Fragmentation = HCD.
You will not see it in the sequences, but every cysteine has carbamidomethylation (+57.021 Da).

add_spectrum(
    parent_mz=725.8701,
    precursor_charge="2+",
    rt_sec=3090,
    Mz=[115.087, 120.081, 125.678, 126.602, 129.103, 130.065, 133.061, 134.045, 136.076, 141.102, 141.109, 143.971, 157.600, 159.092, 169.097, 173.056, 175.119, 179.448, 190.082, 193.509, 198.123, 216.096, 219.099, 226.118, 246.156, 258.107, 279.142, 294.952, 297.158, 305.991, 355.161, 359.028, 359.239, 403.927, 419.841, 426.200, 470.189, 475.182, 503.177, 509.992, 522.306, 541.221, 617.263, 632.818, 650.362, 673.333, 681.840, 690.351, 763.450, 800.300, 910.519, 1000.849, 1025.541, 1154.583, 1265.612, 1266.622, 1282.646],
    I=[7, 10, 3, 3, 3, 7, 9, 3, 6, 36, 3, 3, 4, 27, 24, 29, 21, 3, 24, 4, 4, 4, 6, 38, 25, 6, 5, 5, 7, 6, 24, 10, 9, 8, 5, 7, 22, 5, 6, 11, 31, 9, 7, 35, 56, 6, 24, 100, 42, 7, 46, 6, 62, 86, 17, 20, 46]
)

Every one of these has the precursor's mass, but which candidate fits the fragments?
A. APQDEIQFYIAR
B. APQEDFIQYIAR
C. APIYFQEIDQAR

Answer: B (APQEDFIQYIAR). Ion matches (b and y): 11 for A, 15 for B and 5 for C.

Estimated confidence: 99%
Ion assignments: 120.081 [Imm-F], 136.076 [Imm-Y], 141.102 [a2], 169.097 [b2], 175.119 [y1], 198.123 [int. PQ-CO], 226.118 [int. PQ], 246.156 [y2], 258.107 [int. QE], 279.142 [b3-H2O], 297.158 [b3], 355.161 [int. PQE], 359.239 [y3], 426.200 [b4], 470.189 [int. PQED], 522.306 [y4], 541.221 [b5], 632.818 [y10-H2O++], 650.362 [y5], 681.840 [y11-NH3++], 690.351 [y11++], 763.450 [y6], 910.519 [y7], 1025.541 [y8], 1154.583 [y9], 1265.612 [y10-NH3], 1266.622 [y10-NH3 isotope], 1282.646 [y10]